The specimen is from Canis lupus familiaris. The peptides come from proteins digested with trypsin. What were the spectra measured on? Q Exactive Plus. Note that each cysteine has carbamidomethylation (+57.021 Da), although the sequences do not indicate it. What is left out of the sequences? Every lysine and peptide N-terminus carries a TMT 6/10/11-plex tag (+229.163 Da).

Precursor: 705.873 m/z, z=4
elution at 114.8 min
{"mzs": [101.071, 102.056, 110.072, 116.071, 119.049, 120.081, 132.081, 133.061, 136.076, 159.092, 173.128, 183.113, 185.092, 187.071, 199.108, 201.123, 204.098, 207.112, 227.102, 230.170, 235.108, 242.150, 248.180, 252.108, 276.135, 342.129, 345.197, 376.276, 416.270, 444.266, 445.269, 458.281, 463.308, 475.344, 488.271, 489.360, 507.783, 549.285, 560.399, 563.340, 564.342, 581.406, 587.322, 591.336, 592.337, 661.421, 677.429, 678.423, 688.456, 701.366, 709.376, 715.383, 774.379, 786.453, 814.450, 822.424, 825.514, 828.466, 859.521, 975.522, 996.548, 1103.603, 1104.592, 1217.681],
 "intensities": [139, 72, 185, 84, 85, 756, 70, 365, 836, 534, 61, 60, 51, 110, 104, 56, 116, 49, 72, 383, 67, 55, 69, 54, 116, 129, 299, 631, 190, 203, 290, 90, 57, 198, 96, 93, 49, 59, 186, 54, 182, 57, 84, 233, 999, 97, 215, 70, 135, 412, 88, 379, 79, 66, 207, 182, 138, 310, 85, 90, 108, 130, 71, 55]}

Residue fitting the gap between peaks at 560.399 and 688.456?
The residue matching the gap of 128.057 is glutamine (Q), residue mass 128.059.

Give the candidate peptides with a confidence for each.
N(+0.98)LENLLSYPEDFACVHQALK 99%

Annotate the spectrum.
immonium Q: 101.07
immonium E: 102.06
immonium H: 110.07
immonium F: 120.08
immonium Y: 136.08
intact tag: 230.17
int. PED: 342.13
b1: 345.20
y1: 376.28
b2: 458.28
y2: 489.36
y3: 560.40
b3: 587.32
y4: 688.46
b4: 701.37
y10 2+: 709.38
a5: 786.45
b5: 814.45
y12 2+: 822.42
y5: 825.51
b7-H2O: 996.55

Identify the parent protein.
Serpin family G member 1 (SERPING1, A0A8P0NZC4), residues 320 to 339.

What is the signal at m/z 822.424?
The ion observed at m/z 822.424 is y12 2+. It represents the last 12 residues (PEDFACVHQALK), charge 2+.

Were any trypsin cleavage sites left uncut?
None were missed.

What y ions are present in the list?
y1, y2, y3, y4, y5, y10 and y12.